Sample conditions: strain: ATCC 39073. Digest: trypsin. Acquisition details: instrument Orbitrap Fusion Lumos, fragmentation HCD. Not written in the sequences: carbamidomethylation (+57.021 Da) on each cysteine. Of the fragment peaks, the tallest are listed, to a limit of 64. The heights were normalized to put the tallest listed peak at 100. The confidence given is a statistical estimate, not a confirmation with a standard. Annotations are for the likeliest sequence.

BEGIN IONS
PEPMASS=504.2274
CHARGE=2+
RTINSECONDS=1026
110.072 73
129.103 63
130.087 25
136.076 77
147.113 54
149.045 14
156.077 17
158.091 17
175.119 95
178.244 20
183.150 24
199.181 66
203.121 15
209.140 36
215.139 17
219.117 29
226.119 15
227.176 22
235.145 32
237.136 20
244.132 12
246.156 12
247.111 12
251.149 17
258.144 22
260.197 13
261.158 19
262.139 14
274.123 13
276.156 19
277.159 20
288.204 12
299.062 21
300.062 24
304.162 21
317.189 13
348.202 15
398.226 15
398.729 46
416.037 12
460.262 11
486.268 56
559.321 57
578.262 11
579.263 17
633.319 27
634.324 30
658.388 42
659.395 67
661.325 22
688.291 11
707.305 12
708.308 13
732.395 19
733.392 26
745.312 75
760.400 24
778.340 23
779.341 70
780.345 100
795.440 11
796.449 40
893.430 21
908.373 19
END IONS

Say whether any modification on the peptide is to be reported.
No, there is none to report.

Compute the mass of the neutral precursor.
Neutral mass = 2 × (m/z − 1.00728) = 1006.440 Da.

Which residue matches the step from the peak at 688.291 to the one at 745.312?
Taking the difference yields 57.021, in agreement with glycine (G), residue mass 57.021.

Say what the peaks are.
175.119 [y1], 304.162 [y2], 688.291 [y6], 745.312 [y7], 908.373 [y8], 158.091 [y1-NH3], 235.145 [a2], 136.076 [Y immonium]

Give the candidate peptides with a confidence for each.
VYGGPDDER [99%]

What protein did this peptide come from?
FAD dependent oxidoreductase (Moth_2310, Q2RG42), residues 117 to 125; the same sequence is also encoded elsewhere (other genes: 3).

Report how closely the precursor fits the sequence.
The error is +4.6 ppm, given a calculated m/z of 504.2251.